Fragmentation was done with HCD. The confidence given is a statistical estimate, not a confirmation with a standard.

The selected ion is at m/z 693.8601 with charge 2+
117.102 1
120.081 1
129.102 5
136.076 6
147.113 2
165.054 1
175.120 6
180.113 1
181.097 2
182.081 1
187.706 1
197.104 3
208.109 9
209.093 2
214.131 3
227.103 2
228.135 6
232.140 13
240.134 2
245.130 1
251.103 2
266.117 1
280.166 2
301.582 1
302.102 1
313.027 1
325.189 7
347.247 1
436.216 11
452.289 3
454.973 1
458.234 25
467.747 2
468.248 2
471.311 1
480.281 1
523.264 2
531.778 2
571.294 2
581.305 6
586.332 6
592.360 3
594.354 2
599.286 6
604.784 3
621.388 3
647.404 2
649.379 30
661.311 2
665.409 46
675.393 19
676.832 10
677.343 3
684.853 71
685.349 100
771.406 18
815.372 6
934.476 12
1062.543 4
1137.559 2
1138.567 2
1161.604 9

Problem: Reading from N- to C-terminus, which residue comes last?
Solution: Arginine (R)

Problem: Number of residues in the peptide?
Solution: The peptide is 12 residues long.

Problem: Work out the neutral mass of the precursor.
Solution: 1385.706 Da [(m/z − 1.00728) × 2].

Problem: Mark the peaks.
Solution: 685.349: precursor-NH3²⁺ | 684.853: precursor-H2O²⁺ | 458.234: y4 | 771.406: y7 | 232.140: y2 | 934.476: y8 | 436.216: b4-NH3 | 1161.604: y10 | 208.109: b2-H2O | 325.189: b3 | 586.332: y5 | 175.120: y1 | 599.286: b5-NH3 | 228.135: int VQ | 581.305: y10²⁺ | 136.076: imm. Y | 1062.543: y9 | 214.131: y2-H2O | 523.264: y9-NH3²⁺ | 531.778: y9²⁺ | 1138.567: b10-NH3 | 1137.559: b10-H2O | 209.093: b2-NH3 | 467.747: y8²⁺ | 227.103: int PE

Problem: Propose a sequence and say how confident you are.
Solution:
* QPVQYGQKPEGR [99%]

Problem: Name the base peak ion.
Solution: m/z 685.349, ion precursor-NH3²⁺, the whole peptide after loss of ammonia.

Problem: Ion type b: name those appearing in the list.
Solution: b3.